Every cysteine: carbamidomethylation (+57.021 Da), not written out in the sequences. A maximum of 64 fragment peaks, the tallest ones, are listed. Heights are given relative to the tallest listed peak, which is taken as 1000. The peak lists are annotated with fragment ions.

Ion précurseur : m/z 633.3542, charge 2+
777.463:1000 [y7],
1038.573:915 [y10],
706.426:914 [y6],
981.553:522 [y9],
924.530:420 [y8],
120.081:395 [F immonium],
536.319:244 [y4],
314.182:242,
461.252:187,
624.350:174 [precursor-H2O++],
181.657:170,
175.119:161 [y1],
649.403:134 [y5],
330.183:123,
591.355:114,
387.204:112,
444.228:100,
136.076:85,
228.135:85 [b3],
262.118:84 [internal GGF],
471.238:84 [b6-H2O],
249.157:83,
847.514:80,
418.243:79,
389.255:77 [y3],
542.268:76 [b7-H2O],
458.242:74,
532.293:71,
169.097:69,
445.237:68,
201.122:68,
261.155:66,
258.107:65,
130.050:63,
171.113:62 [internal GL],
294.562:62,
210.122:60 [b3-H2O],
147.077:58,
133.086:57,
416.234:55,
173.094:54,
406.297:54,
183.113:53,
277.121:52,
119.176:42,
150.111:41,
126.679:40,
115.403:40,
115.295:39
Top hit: GGLGGFAGLFTLR (prob. 99%)
Mods: none | Monoisotopic mass: 1264.6928 Da | Precursor error: +0.8 ppm | Matched intensity: 68% | Backbone bonds with an ion: 9 of 12 | Residues whose order the peaks leave open: G1-L3, T11-L12

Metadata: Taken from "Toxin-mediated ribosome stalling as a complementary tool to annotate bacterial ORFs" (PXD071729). Sample from Mycobacterium tuberculosis H37Rv. enzyme=trypsin. The mass spectrometer used for acquisition was Orbitrap Eclipse.